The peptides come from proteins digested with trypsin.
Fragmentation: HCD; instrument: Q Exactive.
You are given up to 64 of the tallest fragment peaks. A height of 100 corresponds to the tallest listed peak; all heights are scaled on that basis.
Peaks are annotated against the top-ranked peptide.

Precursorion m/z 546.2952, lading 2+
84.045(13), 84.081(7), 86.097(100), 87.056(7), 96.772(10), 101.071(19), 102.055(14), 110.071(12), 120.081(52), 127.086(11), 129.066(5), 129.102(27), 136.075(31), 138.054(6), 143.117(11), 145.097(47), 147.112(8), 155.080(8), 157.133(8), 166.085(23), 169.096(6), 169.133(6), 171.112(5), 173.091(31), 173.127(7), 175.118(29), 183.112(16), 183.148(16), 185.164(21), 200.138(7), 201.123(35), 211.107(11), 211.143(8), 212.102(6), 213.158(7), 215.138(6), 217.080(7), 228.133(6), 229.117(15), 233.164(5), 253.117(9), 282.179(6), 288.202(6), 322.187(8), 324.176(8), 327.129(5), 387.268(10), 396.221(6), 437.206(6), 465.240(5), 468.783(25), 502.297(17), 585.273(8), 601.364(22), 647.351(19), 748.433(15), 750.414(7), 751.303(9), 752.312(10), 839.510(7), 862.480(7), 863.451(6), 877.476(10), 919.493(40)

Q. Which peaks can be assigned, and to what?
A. 175.118 [y1], 387.268 [y3], 502.297 [y4], 601.364 [y5], 748.433 [y6], 862.480 [y7], 919.493 [y8], 173.091 [b2], 155.080 [b2-H2O], 212.102 [b3-H2O], 327.129 [b4-NH3], 145.097 [a2], 101.071 [int(AG-CO)], 129.066 [int(AG)], 185.164 [int(LV-CO)], 201.123 [int(DL-CO)], 213.158 [int(LV)], 229.117 [int(DL)], 86.097 [immonium L/I], 87.056 [immonium N], 120.081 [immonium F]

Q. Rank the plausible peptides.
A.
1) TAGNFVDLVR: 0.99

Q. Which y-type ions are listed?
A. y1, y3, y4, y5, y6, y7 and y8.